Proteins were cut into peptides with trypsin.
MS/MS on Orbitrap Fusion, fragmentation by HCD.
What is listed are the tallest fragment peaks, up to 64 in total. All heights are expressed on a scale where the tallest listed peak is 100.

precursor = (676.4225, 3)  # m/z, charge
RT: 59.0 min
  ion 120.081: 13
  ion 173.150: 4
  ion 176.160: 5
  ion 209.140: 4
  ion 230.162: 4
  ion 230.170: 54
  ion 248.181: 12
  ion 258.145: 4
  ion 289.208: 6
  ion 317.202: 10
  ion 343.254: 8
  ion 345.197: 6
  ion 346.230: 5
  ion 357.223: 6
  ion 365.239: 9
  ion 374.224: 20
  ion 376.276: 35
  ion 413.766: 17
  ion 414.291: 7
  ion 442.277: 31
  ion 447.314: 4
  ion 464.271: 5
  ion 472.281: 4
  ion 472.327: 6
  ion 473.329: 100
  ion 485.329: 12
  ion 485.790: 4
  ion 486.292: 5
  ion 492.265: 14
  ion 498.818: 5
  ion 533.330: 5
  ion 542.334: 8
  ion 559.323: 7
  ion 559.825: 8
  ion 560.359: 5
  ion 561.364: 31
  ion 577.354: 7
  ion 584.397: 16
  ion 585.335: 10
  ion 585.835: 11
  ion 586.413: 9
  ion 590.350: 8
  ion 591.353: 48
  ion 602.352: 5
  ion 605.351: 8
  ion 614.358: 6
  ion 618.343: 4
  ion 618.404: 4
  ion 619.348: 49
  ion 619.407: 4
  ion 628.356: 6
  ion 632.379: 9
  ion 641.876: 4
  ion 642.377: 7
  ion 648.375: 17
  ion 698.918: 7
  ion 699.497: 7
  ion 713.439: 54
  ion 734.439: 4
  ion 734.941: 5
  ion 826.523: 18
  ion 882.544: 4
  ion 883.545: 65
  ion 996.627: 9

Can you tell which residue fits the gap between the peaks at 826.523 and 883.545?
A difference of 57.022 is observed; it matches glycine (G), residue mass 57.021.

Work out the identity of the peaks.
376.276 (y1 +K[TMT6plex]); 473.329 (y2 +P); 586.413 (y3 +L); 699.497 (y4 +L); 343.254 (b1 +[TMT6plex]-L); 414.291 (b2 +A); 485.329 (b3 +A); 584.397 (b4 +V); 713.439 (b5 +E); 826.523 (b6 +L); 883.545 (b7 +G); 996.627 (b8 +L); 258.145 (int. GLS); 230.170 (tag ion)

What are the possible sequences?
[TMT6plex]-LAAVELGLSSSALLPK[TMT6plex] (firm, 99%)

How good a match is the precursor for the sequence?
A theoretical m/z of 676.4221 puts the error at +0.6 ppm.

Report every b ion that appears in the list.
b1, b2, b3, b4, b5, b6, b7 and b8.

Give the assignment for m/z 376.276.
mz=376.276; ion=y1; description=the last residue (K), charge 1+